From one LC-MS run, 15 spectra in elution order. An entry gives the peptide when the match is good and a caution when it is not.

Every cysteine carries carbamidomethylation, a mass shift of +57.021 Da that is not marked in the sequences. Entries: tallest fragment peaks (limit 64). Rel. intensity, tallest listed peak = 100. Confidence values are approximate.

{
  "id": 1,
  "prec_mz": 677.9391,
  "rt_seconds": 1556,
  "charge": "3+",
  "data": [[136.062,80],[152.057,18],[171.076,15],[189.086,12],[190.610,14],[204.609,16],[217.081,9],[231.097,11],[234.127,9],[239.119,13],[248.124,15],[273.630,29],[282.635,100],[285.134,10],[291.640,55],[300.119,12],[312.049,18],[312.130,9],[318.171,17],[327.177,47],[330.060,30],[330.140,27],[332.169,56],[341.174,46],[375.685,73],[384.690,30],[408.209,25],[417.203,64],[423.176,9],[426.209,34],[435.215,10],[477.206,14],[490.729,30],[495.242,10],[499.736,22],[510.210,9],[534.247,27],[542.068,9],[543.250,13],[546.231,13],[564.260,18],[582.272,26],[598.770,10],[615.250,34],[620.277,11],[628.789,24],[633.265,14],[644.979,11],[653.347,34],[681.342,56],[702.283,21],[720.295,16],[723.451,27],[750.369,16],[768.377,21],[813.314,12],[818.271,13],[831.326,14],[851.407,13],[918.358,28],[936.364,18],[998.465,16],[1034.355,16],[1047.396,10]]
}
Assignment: RGGHSSVSTESESSS(+79.97)FHSS
ID confidence: fair, 75%
Could also be: RGGHSSVSTESESS(+79.97)SFHSS, speculative, 15%; RGGHSSVSTESES(+79.97)SSFHSS, speculative, 5%
Too few site-determining ions to place the modification firmly.
Taxon: Homo sapiens
Ion assignments (top candidate): [(171.076, "internal ST-H2O"), (189.086, "internal ST"), (204.609, "b4++"), (217.081, "internal ES"), (231.097, "internal TE"), (239.119, "b5-H2O++"), (248.124, "b5++"), (282.635, "b6-H2O++"), (285.134, "internal FH"), (291.640, "b6++"), (312.130, "y3-H2O"), (330.140, "y3"), (332.169, "b7-H2O++"), (341.174, "b7++"), (375.685, "b8-H2O++"), (384.690, "b8++"), (408.209, "b4"), (426.209, "b9-H2O++"), (435.215, "b9++"), (477.206, "y4"), (490.729, "b10-H2O++"), (495.242, "b5"), (499.736, "b10++"), (534.247, "b11-H2O++"), (543.250, "b11++"), (546.231, "y5-H3PO4"), (564.260, "b6-H2O"), (582.272, "b6"), (598.770, "b12-H2O++"), (633.265, "y6-H3PO4"), (653.347, "a7"), (681.342, "b7"), (720.295, "y7-H3PO4"), (750.369, "b8-H2O"), (768.377, "b8"), (818.271, "y7"), (851.407, "b9-H2O"), (936.364, "y9-H3PO4"), (998.465, "b10")]

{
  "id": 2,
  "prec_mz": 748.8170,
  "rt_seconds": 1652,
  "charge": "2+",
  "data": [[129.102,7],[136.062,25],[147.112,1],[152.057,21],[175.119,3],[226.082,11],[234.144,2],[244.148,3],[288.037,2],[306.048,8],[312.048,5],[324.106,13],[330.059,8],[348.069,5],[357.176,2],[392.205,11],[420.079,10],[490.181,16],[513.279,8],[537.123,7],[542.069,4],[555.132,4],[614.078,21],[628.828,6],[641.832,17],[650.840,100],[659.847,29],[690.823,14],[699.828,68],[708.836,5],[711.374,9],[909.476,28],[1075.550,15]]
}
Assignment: RS(+79.97)PS(+79.97)PTPTPGPSR
ID confidence: good, 90%
PTMs: phosphorylation on S2 and phosphorylation on S4 | Matched intensity: 33% | Bonds covered: 5 of 12 | Taxon: Homo sapiens
Ion assignments: [(175.119, "y1"), (324.106, "b2"), (490.181, "b4-H3PO4"), (513.279, "y5"), (699.828, "parent-H3PO4++"), (711.374, "y7"), (909.476, "y9"), (1075.550, "y11-H3PO4")]

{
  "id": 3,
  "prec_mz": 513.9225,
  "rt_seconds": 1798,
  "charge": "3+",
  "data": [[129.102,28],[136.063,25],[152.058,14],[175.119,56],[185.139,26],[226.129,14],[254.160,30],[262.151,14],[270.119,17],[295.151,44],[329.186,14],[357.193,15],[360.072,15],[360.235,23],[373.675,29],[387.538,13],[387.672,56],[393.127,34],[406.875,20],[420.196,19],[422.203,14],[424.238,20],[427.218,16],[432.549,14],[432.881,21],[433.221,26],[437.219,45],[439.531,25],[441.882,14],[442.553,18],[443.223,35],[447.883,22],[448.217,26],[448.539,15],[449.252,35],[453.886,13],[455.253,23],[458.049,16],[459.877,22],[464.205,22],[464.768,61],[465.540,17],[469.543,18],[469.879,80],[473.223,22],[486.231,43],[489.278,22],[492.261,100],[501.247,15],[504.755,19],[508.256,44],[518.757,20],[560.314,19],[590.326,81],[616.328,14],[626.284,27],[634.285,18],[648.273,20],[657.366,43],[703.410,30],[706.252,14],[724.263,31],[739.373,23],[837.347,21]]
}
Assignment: RPS(+79.97)SSEIITEGKR
ID confidence: tentative, 50%
Could also be: RPSS(+79.97)SEIITEGKR, speculative, 35%; RPSSS(+79.97)EIITEGKR, speculative, 10%
Too few site-determining ions to place the modification firmly.
Taxon: Homo sapiens
Ion assignments (top candidate): [(175.119, "y1"), (254.160, "b2"), (360.235, "y3"), (489.278, "y4"), (590.326, "y5"), (626.284, "b6-H3PO4"), (703.410, "y6"), (706.252, "b6-H2O"), (724.263, "b6"), (739.373, "b7-H3PO4"), (837.347, "b7")]

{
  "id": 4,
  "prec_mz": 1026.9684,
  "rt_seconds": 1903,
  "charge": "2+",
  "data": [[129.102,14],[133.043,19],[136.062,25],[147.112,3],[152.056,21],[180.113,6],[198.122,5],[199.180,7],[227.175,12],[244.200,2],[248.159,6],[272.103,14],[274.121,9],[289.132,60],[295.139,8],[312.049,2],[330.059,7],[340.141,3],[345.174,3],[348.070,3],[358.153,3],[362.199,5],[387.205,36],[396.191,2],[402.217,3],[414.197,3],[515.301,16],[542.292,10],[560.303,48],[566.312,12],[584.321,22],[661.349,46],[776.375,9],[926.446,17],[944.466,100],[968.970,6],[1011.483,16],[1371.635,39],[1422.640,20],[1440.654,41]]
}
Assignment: ILCKS(+79.97)PQSDPADTPTNTK
ID confidence: firm, 98%
PTMs: phosphorylation on S5 | Matched intensity: 77% | Bonds covered: 11 of 17 | Taxon: Homo sapiens
Ion assignments: [(129.102, "y1-H2O"), (133.043, "C(cam) immonium"), (147.112, "y1"), (199.180, "a2"), (227.175, "b2"), (248.159, "y2"), (274.121, "internal LC"), (289.132, "internal CK"), (345.174, "y3-NH3"), (362.199, "y3"), (387.205, "b3"), (402.217, "internal LCK"), (414.197, "internal TPTN"), (515.301, "b4"), (542.292, "y5-H2O"), (560.303, "y5"), (584.321, "b5-H3PO4"), (661.349, "y6"), (776.375, "y7"), (944.466, "y9"), (1011.483, "b9-H3PO4"), (1371.635, "y13"), (1440.654, "y14-H3PO4")]

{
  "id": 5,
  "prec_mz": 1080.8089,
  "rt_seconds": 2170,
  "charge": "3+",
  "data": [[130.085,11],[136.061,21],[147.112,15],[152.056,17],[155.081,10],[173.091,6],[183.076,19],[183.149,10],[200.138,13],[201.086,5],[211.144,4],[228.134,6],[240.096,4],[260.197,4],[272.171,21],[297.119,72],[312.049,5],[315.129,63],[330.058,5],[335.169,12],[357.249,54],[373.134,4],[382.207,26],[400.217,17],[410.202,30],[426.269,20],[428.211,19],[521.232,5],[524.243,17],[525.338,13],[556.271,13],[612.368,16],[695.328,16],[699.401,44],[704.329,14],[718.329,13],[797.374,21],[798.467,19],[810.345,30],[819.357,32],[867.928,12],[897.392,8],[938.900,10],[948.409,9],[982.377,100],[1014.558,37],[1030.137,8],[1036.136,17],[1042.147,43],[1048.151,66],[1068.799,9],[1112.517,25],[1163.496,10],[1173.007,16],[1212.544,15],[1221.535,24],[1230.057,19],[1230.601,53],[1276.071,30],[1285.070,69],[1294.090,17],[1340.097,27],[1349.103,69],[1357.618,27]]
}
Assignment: EANLQQNEEKNHSDSSTSESEVSSVS(+79.97)PLK
ID confidence: firm, 99%
PTMs: phosphorylation on S26 | Matched intensity: 50% | Bonds covered: 12 of 28 | Taxon: Homo sapiens
Ion assignments: [(130.085, "y1-NH3"), (147.112, "y1"), (173.091, "a2"), (183.076, "b2-H2O"), (183.149, "internal PL-CO"), (200.138, "internal NL-CO"), (201.086, "b2"), (211.144, "internal PL"), (228.134, "internal NL"), (260.197, "y2"), (297.119, "b3-H2O"), (315.129, "b3"), (357.249, "y3"), (373.134, "internal NEE"), (400.217, "a4"), (410.202, "b4-H2O"), (426.269, "y4-H3PO4"), (428.211, "b4"), (524.243, "y4"), (525.338, "y5-H3PO4"), (556.271, "b5"), (612.368, "y6-H3PO4"), (699.401, "y7-H3PO4"), (718.329, "b12++"), (797.374, "y7"), (798.467, "y8-H3PO4"), (810.345, "b14-H2O++"), (819.357, "b14++"), (897.392, "b16-H2O++"), (948.409, "b17-NH3++"), (1048.151, "parent-H3PO4+++"), (1112.517, "y10"), (1230.057, "y23-H3PO4++"), (1294.090, "y24-H3PO4++")]

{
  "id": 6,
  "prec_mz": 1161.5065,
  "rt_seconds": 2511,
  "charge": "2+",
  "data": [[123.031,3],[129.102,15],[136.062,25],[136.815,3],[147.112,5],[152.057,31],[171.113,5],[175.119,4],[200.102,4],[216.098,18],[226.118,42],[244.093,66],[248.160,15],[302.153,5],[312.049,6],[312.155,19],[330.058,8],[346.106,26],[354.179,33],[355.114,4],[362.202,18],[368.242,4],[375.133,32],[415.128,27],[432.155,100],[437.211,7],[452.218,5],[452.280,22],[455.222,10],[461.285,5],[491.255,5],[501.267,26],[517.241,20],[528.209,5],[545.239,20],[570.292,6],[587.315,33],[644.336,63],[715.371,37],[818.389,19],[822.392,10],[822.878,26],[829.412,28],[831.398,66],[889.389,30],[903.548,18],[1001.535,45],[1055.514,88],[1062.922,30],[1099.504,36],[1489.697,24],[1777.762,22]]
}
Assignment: NEMGIPQQTTS(+79.97)PENAGPQNTK
ID confidence: fair, 80%
Could also be: NEMGIPQQTT(+79.97)SPENAGPQNTK, speculative, 10%; NEMGIPQQT(+79.97)TSPENAGPQNTK, speculative, 10%
Too few site-determining ions to place the modification firmly.
Taxon: Homo sapiens
Ion assignments (top candidate): [(129.102, "y1-H2O"), (147.112, "y1"), (171.113, "internal GI"), (216.098, "a2"), (226.118, "internal PQ"), (244.093, "b2"), (248.160, "y2"), (302.153, "internal MGI"), (354.179, "internal PQQ"), (362.202, "y3"), (375.133, "b3"), (415.128, "b4-NH3"), (432.155, "b4"), (455.222, "internal PQQT"), (517.241, "a5"), (528.209, "b5-NH3"), (545.239, "b5"), (570.292, "y5-NH3"), (587.315, "y5"), (644.336, "y6"), (715.371, "y7"), (829.412, "y8"), (889.389, "y16++"), (1055.514, "y10"), (1777.762, "y16")]

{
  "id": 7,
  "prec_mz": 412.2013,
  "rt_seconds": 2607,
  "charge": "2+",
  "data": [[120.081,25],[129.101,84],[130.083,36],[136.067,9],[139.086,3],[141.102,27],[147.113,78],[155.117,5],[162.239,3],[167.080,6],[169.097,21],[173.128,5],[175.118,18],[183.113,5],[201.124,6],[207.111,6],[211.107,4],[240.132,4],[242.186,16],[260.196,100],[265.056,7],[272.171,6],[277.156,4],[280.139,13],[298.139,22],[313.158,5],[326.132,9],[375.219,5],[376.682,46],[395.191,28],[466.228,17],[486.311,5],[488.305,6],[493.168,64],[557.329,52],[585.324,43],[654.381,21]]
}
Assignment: APS(+79.97)LDIK
ID confidence: firm, 99%
PTMs: phosphorylation on S3 | Matched intensity: 67% | Bonds covered: 6 of 6 | Taxon: Homo sapiens
Ion assignments: [(129.101, "y1-H2O"), (141.102, "a2"), (147.113, "y1"), (169.097, "b2"), (242.186, "y2-H2O"), (260.196, "y2"), (265.056, "internal PS(+79.97)"), (375.219, "y3"), (376.682, "y6++"), (466.228, "b5-H3PO4"), (488.305, "y4"), (493.168, "internal PS(+79.97)LD"), (557.329, "y5-H3PO4"), (654.381, "y6-H3PO4")]

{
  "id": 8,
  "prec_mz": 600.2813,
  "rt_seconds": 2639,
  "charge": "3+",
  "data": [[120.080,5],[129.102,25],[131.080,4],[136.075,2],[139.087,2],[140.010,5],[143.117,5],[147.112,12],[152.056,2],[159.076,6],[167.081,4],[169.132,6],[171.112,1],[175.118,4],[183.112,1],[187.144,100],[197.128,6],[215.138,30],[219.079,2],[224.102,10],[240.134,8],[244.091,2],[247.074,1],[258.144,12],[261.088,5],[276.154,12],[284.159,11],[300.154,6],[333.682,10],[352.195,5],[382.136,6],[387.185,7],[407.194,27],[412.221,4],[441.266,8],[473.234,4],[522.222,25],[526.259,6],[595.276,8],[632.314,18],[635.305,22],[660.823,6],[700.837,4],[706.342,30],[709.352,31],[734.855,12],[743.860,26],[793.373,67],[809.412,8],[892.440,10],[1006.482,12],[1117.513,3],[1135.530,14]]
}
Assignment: TLS(+79.97)PGKENVSALDMEK
ID confidence: firm, 99%
PTMs: phosphorylation on S3 | Matched intensity: 84% | Bonds covered: 14 of 15 | Taxon: Homo sapiens
Ion assignments: [(129.102, "y1-H2O"), (131.080, "internal SA-CO"), (147.112, "y1"), (159.076, "internal SA"), (187.144, "a2"), (197.128, "b2-H2O"), (215.138, "b2"), (219.079, "internal DM-CO"), (244.091, "internal EN"), (247.074, "internal DM"), (258.144, "y2-H2O"), (261.088, "internal ME"), (276.154, "y2"), (284.159, "b3-H3PO4"), (300.154, "internal ALD"), (382.136, "b3"), (387.185, "internal SALD"), (407.194, "y3"), (473.234, "y13+++"), (522.222, "y4"), (526.259, "internal PGKEN"), (632.314, "y11++"), (635.305, "y5"), (660.823, "y12++"), (700.837, "y13-NH3++"), (706.342, "y6"), (709.352, "y13++"), (743.860, "y14-H3PO4++"), (793.373, "y7"), (809.412, "b8-H3PO4"), (892.440, "y8"), (1006.482, "y9"), (1117.513, "y10-H2O"), (1135.530, "y10")]

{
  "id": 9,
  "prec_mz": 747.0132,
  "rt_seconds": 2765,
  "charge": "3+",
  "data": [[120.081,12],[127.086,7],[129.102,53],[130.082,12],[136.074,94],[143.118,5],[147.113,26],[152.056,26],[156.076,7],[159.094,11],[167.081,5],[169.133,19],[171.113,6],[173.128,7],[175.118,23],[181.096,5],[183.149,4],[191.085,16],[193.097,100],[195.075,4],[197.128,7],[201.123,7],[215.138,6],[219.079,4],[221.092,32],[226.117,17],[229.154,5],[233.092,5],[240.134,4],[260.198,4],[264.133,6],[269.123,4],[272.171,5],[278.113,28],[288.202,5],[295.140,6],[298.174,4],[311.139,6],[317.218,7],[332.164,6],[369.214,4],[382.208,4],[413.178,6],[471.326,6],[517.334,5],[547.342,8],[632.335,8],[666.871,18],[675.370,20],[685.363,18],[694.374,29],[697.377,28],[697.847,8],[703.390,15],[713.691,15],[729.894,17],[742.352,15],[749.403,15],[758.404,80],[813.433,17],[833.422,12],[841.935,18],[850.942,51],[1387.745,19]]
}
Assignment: GYGYGQGAGTLS(+79.97)TDKGESLGIK
ID confidence: tentative, 55%
Could also be: GYGYGQGAGTLST(+79.97)DKGESLGIK, speculative, 25%; GYGYGQGAGT(+79.97)LSTDKGESLGIK, speculative, 20%
Too few site-determining ions to place the modification firmly.
Taxon: Homo sapiens
Ion assignments (top candidate): [(129.102, "y1-H2O"), (136.074, "Y immonium"), (143.118, "internal LG-CO"), (147.113, "y1"), (171.113, "internal LG"), (173.128, "internal SL-CO"), (193.097, "a2"), (197.128, "internal TL-H2O"), (201.123, "internal SL"), (215.138, "internal TL"), (221.092, "b2"), (260.198, "y2"), (278.113, "b3"), (317.218, "y3"), (517.334, "y5"), (694.374, "y14-H3PO4++"), (729.894, "y15-H3PO4++"), (758.404, "y16-H3PO4++"), (850.942, "y18-H3PO4++"), (1387.745, "y14-H3PO4")]

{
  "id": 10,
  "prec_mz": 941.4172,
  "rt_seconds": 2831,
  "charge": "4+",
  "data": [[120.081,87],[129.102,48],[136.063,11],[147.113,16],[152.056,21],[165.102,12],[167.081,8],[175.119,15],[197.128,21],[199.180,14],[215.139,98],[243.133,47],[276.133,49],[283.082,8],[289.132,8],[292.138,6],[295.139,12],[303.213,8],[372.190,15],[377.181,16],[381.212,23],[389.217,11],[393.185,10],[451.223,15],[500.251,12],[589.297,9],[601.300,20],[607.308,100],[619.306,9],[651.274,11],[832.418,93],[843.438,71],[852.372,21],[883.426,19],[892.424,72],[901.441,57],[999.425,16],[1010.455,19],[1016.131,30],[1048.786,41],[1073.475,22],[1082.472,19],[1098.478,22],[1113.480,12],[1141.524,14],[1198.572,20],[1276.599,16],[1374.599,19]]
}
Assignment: ELFQTPGHTEESMTDDKITEVSCKS(+79.97)PQPESFK
ID confidence: good, 90%
PTMs: phosphorylation on S25 | Matched intensity: 73% | Bonds covered: 9 of 31 | Taxon: Homo sapiens
Ion assignments: [(120.081, "F immonium"), (129.102, "y1-H2O"), (147.113, "y1"), (215.139, "a2"), (243.133, "b2"), (276.133, "internal FQ"), (289.132, "internal CK"), (292.138, "internal PGH"), (372.190, "b3-H2O"), (377.181, "internal FQT"), (381.212, "y3"), (389.217, "internal LFQ"), (393.185, "internal TPGH"), (451.223, "y8-H3PO4++"), (500.251, "b4-H2O"), (589.297, "y5-H2O"), (601.300, "b5-H2O"), (607.308, "y5"), (619.306, "b5"), (651.274, "internal PGHTEE"), (832.418, "y7"), (852.372, "b15++"), (892.424, "b8-H2O"), (901.441, "y8-H3PO4"), (999.425, "y8"), (1048.786, "y27+++"), (1082.472, "y28+++"), (1198.572, "y21-H3PO4++"), (1276.599, "y11-H3PO4")]

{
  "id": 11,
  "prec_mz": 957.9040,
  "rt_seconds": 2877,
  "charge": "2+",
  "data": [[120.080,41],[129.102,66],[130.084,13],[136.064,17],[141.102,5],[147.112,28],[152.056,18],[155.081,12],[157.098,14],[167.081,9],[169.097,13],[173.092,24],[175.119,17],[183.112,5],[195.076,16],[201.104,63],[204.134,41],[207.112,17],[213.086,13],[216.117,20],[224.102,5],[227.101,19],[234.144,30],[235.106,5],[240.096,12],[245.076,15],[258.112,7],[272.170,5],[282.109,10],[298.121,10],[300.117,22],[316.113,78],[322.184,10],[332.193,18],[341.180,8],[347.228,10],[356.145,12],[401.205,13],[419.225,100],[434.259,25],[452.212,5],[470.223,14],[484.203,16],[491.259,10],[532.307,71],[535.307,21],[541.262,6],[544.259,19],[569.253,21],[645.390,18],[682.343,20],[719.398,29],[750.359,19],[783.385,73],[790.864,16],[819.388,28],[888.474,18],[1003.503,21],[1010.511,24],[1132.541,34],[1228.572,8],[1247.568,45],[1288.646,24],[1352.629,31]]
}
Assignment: ETSFGS(+79.97)SENITM(+15.99)TSLSK
ID confidence: tentative, 60%
Could also be: ETSFGSS(+79.97)ENITM(+15.99)TSLSK, speculative, 35%
Too few site-determining ions to place the modification firmly.
Taxon: Homo sapiens
Ion assignments (top candidate): [(120.080, "F immonium"), (129.102, "y1-H2O"), (130.084, "y1-NH3"), (147.112, "y1"), (213.086, "b2-H2O"), (234.144, "y2"), (300.117, "b3-H2O"), (347.228, "y3"), (434.259, "y4"), (535.307, "y5"), (682.343, "y6"), (750.359, "y14-H3PO4++"), (783.385, "y7"), (1010.511, "y9"), (1352.629, "y13-H3PO4")]

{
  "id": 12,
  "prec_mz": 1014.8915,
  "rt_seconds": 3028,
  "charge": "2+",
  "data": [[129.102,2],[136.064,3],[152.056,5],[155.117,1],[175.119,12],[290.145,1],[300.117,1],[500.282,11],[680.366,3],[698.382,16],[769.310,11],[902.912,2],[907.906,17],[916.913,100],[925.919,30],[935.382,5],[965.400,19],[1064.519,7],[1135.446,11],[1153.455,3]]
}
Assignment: MSCFSRPS(+79.97)MS(+79.97)PTPLDR
ID confidence: tentative, 50%
Could also be: MSCFSRPSMS(+79.97)PT(+79.97)PLDR, speculative, 20%; MSCFSRPS(+79.97)MSPT(+79.97)PLDR, speculative, 15%
Too few site-determining ions to place the modification firmly.
Taxon: Homo sapiens
Ion assignments (top candidate): [(175.119, "y1"), (290.145, "y2"), (500.282, "y4"), (680.366, "y6-H2O"), (698.382, "y6"), (769.310, "b6"), (935.382, "b8-H3PO4")]

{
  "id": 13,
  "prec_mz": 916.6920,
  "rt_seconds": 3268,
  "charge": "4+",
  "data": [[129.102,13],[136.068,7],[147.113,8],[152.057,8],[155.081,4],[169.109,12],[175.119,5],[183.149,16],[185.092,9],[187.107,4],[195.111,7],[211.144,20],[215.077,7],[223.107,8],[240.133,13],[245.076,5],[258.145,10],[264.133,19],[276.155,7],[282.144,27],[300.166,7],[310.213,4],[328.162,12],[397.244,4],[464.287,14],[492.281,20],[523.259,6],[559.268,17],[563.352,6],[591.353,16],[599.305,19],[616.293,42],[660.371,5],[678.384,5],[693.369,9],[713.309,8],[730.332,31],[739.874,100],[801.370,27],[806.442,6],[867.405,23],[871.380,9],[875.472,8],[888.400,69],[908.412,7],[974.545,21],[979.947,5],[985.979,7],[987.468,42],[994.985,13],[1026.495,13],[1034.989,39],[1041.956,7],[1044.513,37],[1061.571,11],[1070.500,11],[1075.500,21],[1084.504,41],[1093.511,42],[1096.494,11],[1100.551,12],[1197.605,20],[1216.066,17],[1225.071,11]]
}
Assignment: EKSQDGGELTS(+79.97)PALGLASHQVPPSPLVSANGPGEEK
ID confidence: tentative, 45%
Could also be: EKS(+79.97)QDGGELTSPALGLASHQVPPSPLVSANGPGEEK, speculative, 35%; EKSQDGGELT(+79.97)SPALGLASHQVPPSPLVSANGPGEEK, speculative, 10%
Too few site-determining ions to place the modification firmly.
Taxon: Homo sapiens
Ion assignments (top candidate): [(129.102, "y1-H2O"), (147.113, "y1"), (155.081, "internal GP"), (183.149, "internal PL-CO"), (185.092, "internal PS"), (187.107, "internal VS"), (195.111, "internal PP"), (211.144, "internal PL"), (240.133, "b2-H2O"), (258.145, "b2"), (264.133, "internal PPS-H2O"), (276.155, "y2"), (282.144, "internal PPS"), (310.213, "internal PLV"), (397.244, "internal SPLV"), (492.281, "internal PPSPL"), (559.268, "y5"), (599.305, "y12++"), (616.293, "y6"), (713.309, "y7-NH3"), (730.332, "y7"), (739.874, "y15++"), (801.370, "y8"), (871.380, "y9-NH3"), (888.400, "y9"), (979.947, "b19++"), (987.468, "y10"), (994.985, "b20-H3PO4++"), (1044.513, "b21-H3PO4++"), (1084.504, "b21-H2O++"), (1093.511, "b21++"), (1100.551, "y11"), (1197.605, "y12"), (1225.071, "b24-H2O++")]

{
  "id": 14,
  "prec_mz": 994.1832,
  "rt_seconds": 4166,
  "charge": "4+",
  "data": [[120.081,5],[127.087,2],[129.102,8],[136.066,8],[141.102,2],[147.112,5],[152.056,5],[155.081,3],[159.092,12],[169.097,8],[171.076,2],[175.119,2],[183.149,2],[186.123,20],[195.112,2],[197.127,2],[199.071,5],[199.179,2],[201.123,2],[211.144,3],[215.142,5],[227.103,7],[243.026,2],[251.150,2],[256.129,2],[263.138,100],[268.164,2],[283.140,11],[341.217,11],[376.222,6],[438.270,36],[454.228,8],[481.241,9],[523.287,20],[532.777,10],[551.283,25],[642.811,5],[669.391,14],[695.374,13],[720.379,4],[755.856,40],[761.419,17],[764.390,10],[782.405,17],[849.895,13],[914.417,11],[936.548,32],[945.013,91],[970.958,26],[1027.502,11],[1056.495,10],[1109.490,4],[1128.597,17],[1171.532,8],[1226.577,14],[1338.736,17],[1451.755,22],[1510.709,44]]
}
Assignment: NVS(+79.97)TGSAENEEKS(+79.97)EVQAIIESTPELDMDKDLSGYK
ID confidence: speculative, 30%
Could also be: NVS(+79.97)TGS(+79.97)AENEEKSEVQAIIESTPELDMDKDLSGYK, speculative, 25%; NVSTGS(+79.97)AENEEKS(+79.97)EVQAIIESTPELDMDKDLSGYK, speculative, 15%; NVS(+79.97)T(+79.97)GSAENEEKSEVQAIIESTPELDMDKDLSGYK, speculative, 10%
Too few site-determining ions to place the modification firmly.
Ion assignments (top candidate): [(129.102, "y1-H2O"), (147.112, "y1"), (186.123, "a2"), (283.140, "b3-H3PO4"), (454.228, "y4"), (642.811, "y11++"), (755.856, "y13++"), (849.895, "y15++"), (914.417, "y16++"), (970.958, "y17++"), (1027.502, "y18++"), (1056.495, "y9"), (1171.532, "y10"), (1510.709, "y13")]

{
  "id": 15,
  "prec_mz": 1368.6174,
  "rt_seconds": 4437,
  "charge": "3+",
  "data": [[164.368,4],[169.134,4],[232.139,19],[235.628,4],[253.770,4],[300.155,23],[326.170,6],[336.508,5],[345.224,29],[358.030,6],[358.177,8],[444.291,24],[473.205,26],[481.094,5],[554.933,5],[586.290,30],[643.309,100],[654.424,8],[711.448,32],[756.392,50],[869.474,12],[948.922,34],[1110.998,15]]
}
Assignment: (+42.01)-MLADLGLIGTIGEDDEVPVEPESDS(+79.97)GDEEEEGPIVLGR
ID confidence: tentative, 45%
Could also be: (+42.01)-MLADLGLIGTIGEDDEVPVEPES(+79.97)DSGDEEEEGPIVLGR, tentative, 40%
Too few site-determining ions to place the modification firmly.
Taxon: Homo sapiens
Ion assignments (top candidate): [(232.139, "y2"), (300.155, "internal LAD"), (326.170, "internal EVP"), (345.224, "y3"), (358.177, "b3"), (444.291, "y4"), (473.205, "b4"), (586.290, "b5"), (643.309, "b6"), (654.424, "y6"), (711.448, "y7"), (756.392, "b7"), (869.474, "b8"), (948.922, "y18-H3PO4++")]

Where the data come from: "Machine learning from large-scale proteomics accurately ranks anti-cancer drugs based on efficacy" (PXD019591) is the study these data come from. organism=Homo sapiens. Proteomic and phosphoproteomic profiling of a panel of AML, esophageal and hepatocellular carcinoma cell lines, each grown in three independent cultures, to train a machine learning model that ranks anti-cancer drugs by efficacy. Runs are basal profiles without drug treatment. Cleaved with trypsin. The mass spectrometer used for acquisition was Q Exactive Plus.